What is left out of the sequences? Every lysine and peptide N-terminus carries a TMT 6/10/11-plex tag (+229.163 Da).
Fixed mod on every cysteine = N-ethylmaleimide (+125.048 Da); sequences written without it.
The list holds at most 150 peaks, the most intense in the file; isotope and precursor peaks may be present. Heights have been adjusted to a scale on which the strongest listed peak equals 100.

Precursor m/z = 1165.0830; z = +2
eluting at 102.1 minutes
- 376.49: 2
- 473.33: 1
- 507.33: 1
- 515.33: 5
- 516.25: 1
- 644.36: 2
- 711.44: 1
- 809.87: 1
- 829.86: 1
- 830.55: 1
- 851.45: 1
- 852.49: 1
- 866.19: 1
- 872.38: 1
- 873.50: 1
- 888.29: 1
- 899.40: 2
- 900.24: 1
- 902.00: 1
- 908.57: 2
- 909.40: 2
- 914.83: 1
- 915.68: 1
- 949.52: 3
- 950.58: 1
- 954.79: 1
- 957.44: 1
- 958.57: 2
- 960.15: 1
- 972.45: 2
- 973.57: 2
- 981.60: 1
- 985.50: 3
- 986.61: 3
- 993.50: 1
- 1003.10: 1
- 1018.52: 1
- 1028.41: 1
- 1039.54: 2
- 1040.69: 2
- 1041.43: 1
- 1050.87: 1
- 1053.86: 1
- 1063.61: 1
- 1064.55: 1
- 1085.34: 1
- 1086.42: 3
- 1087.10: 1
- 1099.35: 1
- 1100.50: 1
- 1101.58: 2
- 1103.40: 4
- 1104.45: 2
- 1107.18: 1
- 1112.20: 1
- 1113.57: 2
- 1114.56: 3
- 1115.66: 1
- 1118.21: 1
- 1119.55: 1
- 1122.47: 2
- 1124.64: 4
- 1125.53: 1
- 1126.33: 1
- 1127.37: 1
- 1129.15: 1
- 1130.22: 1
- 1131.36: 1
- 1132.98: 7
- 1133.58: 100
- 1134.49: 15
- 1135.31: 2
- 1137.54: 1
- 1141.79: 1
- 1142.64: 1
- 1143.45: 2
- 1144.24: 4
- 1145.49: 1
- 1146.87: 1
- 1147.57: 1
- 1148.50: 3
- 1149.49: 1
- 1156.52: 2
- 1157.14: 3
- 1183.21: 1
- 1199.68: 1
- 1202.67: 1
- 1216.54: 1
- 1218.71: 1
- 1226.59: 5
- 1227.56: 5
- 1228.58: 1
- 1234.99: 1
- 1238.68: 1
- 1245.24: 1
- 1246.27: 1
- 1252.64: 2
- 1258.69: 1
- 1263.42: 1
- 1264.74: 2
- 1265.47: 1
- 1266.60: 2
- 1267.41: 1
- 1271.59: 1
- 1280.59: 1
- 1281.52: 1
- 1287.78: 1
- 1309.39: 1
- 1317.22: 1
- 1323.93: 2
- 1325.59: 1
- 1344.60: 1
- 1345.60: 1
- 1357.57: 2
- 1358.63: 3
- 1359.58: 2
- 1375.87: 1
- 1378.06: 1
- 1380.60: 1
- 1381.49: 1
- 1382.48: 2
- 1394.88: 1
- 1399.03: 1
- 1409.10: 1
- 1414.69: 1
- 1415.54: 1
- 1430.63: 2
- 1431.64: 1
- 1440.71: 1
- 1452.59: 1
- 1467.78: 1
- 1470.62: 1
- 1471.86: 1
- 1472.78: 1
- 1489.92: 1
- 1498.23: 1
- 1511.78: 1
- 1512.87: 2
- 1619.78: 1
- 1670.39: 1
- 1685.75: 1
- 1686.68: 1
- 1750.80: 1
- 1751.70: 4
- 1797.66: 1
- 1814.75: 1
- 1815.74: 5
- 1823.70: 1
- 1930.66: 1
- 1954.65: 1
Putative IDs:
* VADECIQIMGGM(ox)GFMK, probability 0.80
* VADECIQIMGGMGFM(ox)K, probability 0.05
These differ only in where the modification sits.
Protein: Very long-chain specific acyl-CoA dehydrogenase, mitochondrial (Acadvl, P50544) | Position in protein: 430-445 | Species: Mus musculus | Observed mass: 2328.151 Da
Fragment assignments (first sequence): y7+ (972.45) | y8+ (1103.40) | b3+ (515.33) | b6+ (985.50) | b7+ (1113.57) | b8+ (1226.59) | b9+ (1357.57) | y8-NH3+ (1086.42) | b3+ iso1 (516.25) | y7+ iso1 (973.57) | y8+ iso1 (1104.45) | b8+ iso1 (1227.56)

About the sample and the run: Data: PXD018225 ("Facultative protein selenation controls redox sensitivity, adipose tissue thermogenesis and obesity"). The sample material stems from Mus musculus. Digested with trypsin. The spectra come from LTQ Orbitrap Velos, and fragmentation was by CID. Fragment masses are of low resolution, good to about 0.5 m/z.